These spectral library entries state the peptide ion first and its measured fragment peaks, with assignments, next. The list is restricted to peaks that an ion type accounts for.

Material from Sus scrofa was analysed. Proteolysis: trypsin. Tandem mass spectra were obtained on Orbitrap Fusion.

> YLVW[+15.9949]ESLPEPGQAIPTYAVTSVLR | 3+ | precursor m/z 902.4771
171.1138	3	int AV
175.1203	15	y1
199.1094	3	int PT
249.1621	4	a2
277.1574	6	b2
283.1430	11	int PGQ
288.2058	8	y2
302.1524	2	int VW[+15.9949]
332.1274	3	int W[+15.9949]E
354.1810	11	int PGQA
376.2275	3	b3
431.1967	2	int VW[+15.9949]E
433.2128	2	int PTYA
467.2664	5	int PGQAI
474.3110	2	y4
509.2415	3	int PEPGQ
553.8209	6	y10^2
558.3379	3	y5-NH3
575.3559	3	y5
578.2972	2	b4
580.2793	8	int PEPGQA
674.4285	5	y6
707.3510	2	b5
745.4655	7	y7
776.3770	3	b6-H2O
786.9520	2	y15^2
794.3846	3	b6
889.4576	6	b7-H2O
907.4659	6	b7
908.5236	10	y8
1009.5808	5	y9
1088.6184	3	y10-H2O
1089.6108	4	y10-NH3
1106.6326	100	y10
1115.5576	2	b9-H2O
1116.5696	3	b9-H2O M+1
1133.5619	5	b9
1219.7170	4	y11
1290.7548	2	y12
1291.7495	2	y12 M+1
1486.7314	3	b13
1487.7349	3	b13 M+1
Confidence: 0.90

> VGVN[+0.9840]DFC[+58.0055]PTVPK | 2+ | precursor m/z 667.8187
120.0820	19	imm. F
129.1037	43	a2
130.0876	7	y1-NH3
147.1145	19	y1
157.0990	30	b2
187.1098	18	int VN[+0.9840]-CO
201.1259	9	int TV
215.1051	11	int VN[+0.9840]
226.1576	16	y2-H2O
244.1686	100	y2
256.1694	9	b3
272.1277	9	int GVN[+0.9840]
280.1687	10	int PTV-H2O
298.1797	5	int PTV
330.1346	8	int VN[+0.9840]D
343.2380	8	y3
371.1976	9	b4
378.1345	10	int N[+0.9840]DF
387.1574	8	int GVN[+0.9840]D
459.1974	5	int C[+58.0055]PTV
539.1520	10	int N[+0.9840]DFC[+58.0055]
541.3424	38	y5
702.3585	28	y6
849.4293	26	y7
964.4567	32	y8
974.4104	10	b9-H2O
1079.4844	67	y9
1178.5533	9	y10
1235.5758	26	y11
Confidence: 0.99

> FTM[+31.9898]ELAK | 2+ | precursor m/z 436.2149
120.0820	100	imm. F
129.1037	11	y1-H2O
130.0876	7	y1-NH3
147.1144	12	y1
200.1417	2	y2-H2O
201.1254	1	y2-NH3
218.1523	13	y2
221.1308	12	a2
231.1150	2	b2-H2O
247.0779	3	int TM[+31.9898]-H2O
249.1258	2	b2
265.0885	16	int TM[+31.9898]
275.0735	2	int M[+31.9898]E-H2O
293.0836	19	int M[+31.9898]E
331.2383	7	y3
376.1228	2	int TM[+31.9898]E-H2O
394.1339	21	int TM[+31.9898]E
406.1694	8	int M[+31.9898]EL
442.2716	3	y4-H2O
460.2824	7	y4
477.2088	2	int M[+31.9898]ELA
507.2180	7	int TM[+31.9898]EL
523.1928	1	b4-H2O
623.3144	17	y5
706.3521	2	y6-H2O
724.3628	31	y6
Confidence: 0.90